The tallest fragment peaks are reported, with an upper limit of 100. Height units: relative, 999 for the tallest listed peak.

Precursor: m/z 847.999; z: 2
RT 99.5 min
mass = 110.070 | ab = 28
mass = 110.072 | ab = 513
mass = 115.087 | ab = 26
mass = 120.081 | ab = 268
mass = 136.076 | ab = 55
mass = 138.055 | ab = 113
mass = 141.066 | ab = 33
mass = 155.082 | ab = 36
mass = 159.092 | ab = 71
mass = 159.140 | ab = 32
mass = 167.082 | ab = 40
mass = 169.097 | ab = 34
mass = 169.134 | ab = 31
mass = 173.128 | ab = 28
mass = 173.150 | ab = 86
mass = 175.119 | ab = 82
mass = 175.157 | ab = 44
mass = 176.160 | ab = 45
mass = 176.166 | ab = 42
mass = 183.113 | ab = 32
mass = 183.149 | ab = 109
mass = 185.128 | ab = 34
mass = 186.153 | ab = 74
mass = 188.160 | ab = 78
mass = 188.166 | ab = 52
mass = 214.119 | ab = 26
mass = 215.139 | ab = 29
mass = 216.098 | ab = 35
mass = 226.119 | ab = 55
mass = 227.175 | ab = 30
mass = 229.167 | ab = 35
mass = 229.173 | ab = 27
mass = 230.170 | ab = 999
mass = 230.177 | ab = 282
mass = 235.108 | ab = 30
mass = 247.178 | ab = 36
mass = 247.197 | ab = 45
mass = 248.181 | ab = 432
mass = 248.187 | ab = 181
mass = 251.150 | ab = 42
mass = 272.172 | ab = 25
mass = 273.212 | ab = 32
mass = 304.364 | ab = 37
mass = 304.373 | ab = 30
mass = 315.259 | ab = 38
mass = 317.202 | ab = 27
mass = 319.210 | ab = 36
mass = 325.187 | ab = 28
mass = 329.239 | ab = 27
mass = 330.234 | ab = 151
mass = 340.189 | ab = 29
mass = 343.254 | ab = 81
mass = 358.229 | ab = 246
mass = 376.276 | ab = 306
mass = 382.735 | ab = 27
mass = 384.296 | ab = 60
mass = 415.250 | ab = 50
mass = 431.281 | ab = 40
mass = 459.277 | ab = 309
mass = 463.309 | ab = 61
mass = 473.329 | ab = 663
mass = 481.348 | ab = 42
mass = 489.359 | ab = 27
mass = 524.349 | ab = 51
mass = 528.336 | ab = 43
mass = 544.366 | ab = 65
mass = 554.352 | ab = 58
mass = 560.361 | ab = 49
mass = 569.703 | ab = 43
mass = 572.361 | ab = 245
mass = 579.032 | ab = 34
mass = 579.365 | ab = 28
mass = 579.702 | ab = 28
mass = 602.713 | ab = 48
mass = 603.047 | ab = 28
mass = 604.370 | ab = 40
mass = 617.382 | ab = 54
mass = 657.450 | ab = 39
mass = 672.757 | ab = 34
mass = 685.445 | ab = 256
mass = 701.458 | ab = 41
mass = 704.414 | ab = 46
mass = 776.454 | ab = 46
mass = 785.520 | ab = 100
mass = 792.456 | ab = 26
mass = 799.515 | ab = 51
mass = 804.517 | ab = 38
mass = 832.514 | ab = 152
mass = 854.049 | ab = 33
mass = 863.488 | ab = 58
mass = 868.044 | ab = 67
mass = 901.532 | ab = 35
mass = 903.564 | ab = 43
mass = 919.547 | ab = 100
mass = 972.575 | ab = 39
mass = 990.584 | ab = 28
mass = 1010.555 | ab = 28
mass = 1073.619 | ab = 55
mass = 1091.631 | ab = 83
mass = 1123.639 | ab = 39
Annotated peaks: y1 (376.276), y2 (473.329), y3 (604.370), y5 (776.454), y6 (863.488), y7 (1010.555), y8 (1123.639), b1 (358.229), b2 (459.277), b3 (572.361), b4 (685.445), b5 (832.514), b6 (919.547), b7 (990.584), b8 (1091.631), b3-H2O (554.352), b6-H2O (901.532), b7-H2O (972.575), b8-H2O (1073.619), a1 (330.234), a2 (431.281), a3 (544.366), a4 (657.450), a5 (804.517), Imm-F (120.081), tag ion (230.170)
Peptide call: [TMT6plex]-QTLLFSATMPK[TMT6plex] (0.99)
Elemental formula: C72[13C]8H133N15[15N]2O20S | Theoretical neutral mass: 1693.9843 Da | Explained intensity: 49% | Bond coverage: 10 of 10 | Measured neutral mass: 1693.983 Da

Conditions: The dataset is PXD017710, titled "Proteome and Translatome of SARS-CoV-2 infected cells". Organism: Homo sapiens. Sample conditions: run type: fraction series; material: cells; fraction: 8. Cleaved with trypsin. MS/MS on Q Exactive HF, fragmentation by HCD.